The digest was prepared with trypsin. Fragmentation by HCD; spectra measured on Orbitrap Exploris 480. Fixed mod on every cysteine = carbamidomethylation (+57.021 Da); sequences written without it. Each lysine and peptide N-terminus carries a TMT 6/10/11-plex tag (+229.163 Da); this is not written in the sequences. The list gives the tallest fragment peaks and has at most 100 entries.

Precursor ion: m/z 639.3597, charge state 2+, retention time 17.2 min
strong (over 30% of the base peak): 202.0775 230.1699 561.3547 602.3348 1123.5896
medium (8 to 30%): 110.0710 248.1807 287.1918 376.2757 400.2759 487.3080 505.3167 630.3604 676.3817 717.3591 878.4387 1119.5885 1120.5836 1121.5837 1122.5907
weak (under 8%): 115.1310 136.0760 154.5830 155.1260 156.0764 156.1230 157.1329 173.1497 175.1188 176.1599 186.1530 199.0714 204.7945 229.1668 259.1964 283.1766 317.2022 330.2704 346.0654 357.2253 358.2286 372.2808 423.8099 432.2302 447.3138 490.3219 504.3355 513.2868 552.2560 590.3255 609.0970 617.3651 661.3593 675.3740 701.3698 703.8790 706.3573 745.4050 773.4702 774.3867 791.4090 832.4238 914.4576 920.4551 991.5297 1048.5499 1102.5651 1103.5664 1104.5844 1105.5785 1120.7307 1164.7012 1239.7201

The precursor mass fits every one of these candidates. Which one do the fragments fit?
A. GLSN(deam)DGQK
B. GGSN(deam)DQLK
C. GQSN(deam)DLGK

Answer: A
Counting the matched b and y ions gives 13 for A, 3 for B and 4 for C.

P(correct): 0.99
Annotated peaks: {"y1+": 376.2757, "y2+": 504.3355, "y3+": 561.3547, "y4+": 676.3817, "y5+": 791.4090, "y6+": 878.4387, "y7+": 991.5297, "b1+": 287.1918, "b2+": 400.2759, "b3+": 487.3080, "b4+": 602.3348, "b5+": 717.3591, "b6+": 774.3867, "a1+": 259.1964, "a2+": 372.2808, "prec-H2O++": 630.3604, "tag ion": 230.1699}